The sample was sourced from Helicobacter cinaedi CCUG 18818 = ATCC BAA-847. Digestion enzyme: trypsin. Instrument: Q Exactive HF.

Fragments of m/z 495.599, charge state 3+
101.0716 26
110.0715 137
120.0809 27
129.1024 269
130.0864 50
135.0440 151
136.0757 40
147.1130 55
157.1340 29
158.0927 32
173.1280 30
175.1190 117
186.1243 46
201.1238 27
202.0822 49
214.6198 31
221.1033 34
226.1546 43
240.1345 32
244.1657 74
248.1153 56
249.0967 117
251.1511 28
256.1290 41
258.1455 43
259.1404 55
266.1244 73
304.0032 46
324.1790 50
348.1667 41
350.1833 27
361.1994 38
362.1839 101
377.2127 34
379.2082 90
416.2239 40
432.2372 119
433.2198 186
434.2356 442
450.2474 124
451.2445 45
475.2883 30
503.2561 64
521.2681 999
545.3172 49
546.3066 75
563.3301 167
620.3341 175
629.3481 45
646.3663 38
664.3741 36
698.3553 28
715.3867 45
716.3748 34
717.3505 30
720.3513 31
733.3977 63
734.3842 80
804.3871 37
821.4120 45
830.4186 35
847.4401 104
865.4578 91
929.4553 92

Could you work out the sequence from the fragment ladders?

Neutral precursor mass: 1483.775 Da, from m/z 495.599 at charge 3+.

y series, read from the C-terminus, starting from water plus a proton (19.018):
y1 175.1190: +156.1012 = R
y3 377.2127: +202.0937 = tentatively A + M, or T + T, order unknown
y4 434.2356: +57.0229 = G
y5 521.2681: +87.0325 = S
y6 620.3341: +99.0660 = V
y7 734.3842: +114.0501 = N
y8 821.4120: +87.0278 = S
End of the y ladder to MH+: 663.37 = unidentified residues

b ladder, starting at 1.007 for a proton, read from the N-terminus:
b2 266.1244: +265.1171 = tentatively H + Q, order unknown
b3 379.2082: +113.0838 = L/I
b4 450.2474: +71.0392 = A
b5 563.3301: +113.0827 = L/I
b6 664.3741: +101.0440 = T
b8 865.4578: +201.0837 = tentatively N + S, order unknown

What the steps support is (265.1171 Da)LALTSNVSG(202.0937 Da)R; they leave the rest open. L is written for L/I.

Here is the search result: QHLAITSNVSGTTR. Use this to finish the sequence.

265.1171: QH, 265.117 by calculation
202.0937: TT, 202.095 by calculation
The peptide's calculated mass is 1483.774 Da.

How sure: almost certain
Fragment matches: 101.0716 = a1; 110.0715 = immonium H; 158.0927 = y1-NH3; 175.1190 = y1; 202.0822 = int. SN; 248.1153 = b2-H2O; 249.0967 = b2-NH3; 251.1511 = int. HL; 259.1404 = y2-NH3; 266.1244 = b2; 324.1790 = b6-NH3++; 361.1994 = b3-H2O; 362.1839 = b3-NH3; 377.2127 = y3; 379.2082 = b3; 416.2239 = y4-H2O; 432.2372 = b4-H2O; 433.2198 = b4-NH3; 434.2356 = y4; 450.2474 = b4; 503.2561 = y5-H2O; 521.2681 = y5; 545.3172 = b5-H2O; 546.3066 = b5-NH3; 563.3301 = b5; 620.3341 = y6; 646.3663 = b6-H2O; 664.3741 = b6; 716.3748 = y7-H2O; 717.3505 = y7-NH3; 733.3977 = b7-H2O; 734.3842 = y7; 804.3871 = y8-NH3; 821.4120 = y8; 847.4401 = b8-H2O; 865.4578 = b8